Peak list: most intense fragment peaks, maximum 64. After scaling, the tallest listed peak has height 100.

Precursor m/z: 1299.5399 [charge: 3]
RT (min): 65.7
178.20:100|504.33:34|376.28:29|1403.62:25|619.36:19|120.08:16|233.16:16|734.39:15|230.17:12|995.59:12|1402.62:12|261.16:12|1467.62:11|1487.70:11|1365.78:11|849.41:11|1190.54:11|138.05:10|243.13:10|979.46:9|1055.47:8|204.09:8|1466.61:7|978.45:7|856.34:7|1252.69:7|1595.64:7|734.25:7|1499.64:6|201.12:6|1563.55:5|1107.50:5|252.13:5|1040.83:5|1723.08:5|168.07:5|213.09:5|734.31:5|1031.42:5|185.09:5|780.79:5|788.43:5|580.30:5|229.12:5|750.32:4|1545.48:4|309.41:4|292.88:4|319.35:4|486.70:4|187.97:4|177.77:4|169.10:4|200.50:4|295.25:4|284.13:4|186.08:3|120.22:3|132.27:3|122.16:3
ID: no confident match
Measured neutral mass: 3895.598 Da

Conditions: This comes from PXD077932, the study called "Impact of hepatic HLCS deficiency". The sample was obtained from Mus musculus. Protease used: trypsin. Note that the data were acquired on Orbitrap Fusion Lumos with HCD fragmentation.